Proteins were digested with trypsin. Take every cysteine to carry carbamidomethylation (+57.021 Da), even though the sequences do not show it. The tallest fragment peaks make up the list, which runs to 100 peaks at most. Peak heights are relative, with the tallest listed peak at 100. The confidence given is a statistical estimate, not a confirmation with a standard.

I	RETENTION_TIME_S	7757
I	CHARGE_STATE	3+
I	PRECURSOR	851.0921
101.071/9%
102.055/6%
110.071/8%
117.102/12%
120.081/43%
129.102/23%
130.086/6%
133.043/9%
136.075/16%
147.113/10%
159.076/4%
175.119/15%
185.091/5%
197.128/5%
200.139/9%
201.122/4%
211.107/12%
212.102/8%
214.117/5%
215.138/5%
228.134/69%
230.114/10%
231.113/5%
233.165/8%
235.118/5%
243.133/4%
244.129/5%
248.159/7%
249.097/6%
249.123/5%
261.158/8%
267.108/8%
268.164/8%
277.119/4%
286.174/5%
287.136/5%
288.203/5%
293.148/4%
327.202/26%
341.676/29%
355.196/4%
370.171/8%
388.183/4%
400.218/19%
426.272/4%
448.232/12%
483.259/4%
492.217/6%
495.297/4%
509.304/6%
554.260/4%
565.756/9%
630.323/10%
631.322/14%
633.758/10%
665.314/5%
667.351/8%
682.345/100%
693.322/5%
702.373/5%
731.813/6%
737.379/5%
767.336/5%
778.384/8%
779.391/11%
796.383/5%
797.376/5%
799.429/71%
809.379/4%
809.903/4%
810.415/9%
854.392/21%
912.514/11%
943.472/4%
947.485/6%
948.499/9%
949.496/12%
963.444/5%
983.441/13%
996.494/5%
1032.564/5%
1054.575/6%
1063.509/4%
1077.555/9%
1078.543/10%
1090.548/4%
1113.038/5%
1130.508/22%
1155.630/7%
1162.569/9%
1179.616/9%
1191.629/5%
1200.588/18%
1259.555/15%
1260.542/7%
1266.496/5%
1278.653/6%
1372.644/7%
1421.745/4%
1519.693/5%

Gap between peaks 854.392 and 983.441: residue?
For a gap of 129.049, the match is glutamate (E), with residue mass 129.043.

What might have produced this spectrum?
VQVVSIKDYFLEFEGDPHCLR - 99%

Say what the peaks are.
y1 175.119 | y2 288.203 | y3 448.232 | y4^2 293.148 | y5 682.345 | y5^2 341.676 | y6 797.376 | y7 854.392 | y8 983.441 | y8^2 492.217 | y9 1130.508 | y9^2 565.756 | y10 1259.555 | y11 1372.644 | y12 1519.693 | y15^2 963.444 | y17^2 1063.509 | y18^2 1113.038 | y19^2 1162.569 | b2 228.134 | b3 327.202 | b4 426.272 | b9 1032.564 | b12 1421.745 | y5-NH3 665.314 | b2-NH3 211.107 | b5-H2O 495.297 | b12-H2O^2 702.373 | a2 200.139 | internal-SI 201.122 | internal-LE-CO 215.138 | internal-FL-CO 233.165 | internal-PH 235.118 | internal-LE 243.133 | internal-KD 244.129 | internal-EF-CO 249.123 | internal-FL 261.158 | internal-VVS-H2O 268.164 | internal-EF 277.119 | internal-VVS 286.174 | internal-KDYF 554.260 | imm Q 101.071 | imm E 102.055 | imm H 110.071 | imm F 120.081 | imm C(cam) 133.043 | imm Y 136.075

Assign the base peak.
The annotation at m/z 682.345 is y5, which stands for the last 5 residues (PHCLR), charge 1+.

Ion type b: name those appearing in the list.
b2, b3, b4, b9 and b12.

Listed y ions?
y1, y2, y3, y4, y5, y6, y7, y8, y9, y10, y11, y12, y15, y17, y18 and y19.

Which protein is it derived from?
Guanine nucleotide-binding protein subunit alpha-13 (Gna13, P27601), residues 300 to 320.